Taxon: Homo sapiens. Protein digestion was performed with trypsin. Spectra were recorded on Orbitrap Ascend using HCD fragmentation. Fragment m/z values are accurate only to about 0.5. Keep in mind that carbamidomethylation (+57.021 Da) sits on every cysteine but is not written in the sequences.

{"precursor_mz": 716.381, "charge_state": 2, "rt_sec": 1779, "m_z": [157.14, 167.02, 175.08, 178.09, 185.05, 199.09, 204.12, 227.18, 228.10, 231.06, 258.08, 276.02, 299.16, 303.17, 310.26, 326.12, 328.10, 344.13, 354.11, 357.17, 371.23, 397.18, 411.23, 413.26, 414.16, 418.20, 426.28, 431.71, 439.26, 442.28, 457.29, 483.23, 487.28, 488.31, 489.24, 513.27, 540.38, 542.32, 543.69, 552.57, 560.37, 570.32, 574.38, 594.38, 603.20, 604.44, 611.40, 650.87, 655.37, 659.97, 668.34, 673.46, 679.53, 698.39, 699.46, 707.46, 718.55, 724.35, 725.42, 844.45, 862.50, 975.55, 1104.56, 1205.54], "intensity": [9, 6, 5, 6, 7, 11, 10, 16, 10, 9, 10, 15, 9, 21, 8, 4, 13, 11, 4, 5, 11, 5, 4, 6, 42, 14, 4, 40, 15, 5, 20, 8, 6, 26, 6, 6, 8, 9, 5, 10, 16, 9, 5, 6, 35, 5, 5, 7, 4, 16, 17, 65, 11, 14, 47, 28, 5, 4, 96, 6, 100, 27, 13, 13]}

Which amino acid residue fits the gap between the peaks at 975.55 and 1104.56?
A residue mass of 129.04, that of glutamate (E), matches the observed gap of 129.01.

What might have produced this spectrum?
LLTEIHGGAGGPSGR(+10)
Est. probability: 0.99

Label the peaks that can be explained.
y1	185.05
a2	199.09
b2	227.18
b3-H2O	310.26
b3	328.10
b8++	411.23
y4	426.28
y10++	431.71
b4-H2O	439.26
b4	457.29
y5	483.23
y11++	488.31
y6	540.38
a5	542.32
b5	570.32
y13++	603.20
y7	611.40
y14-H2O++	650.87
y14++	659.97
y8	668.34
b6	707.46
y9	725.42
y10-H2O	844.45
y10	862.50
y11	975.55
y12	1104.56
y13	1205.54

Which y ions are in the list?
y1, y4, y5, y6, y7, y8, y9, y10, y11, y12, y13 and y14.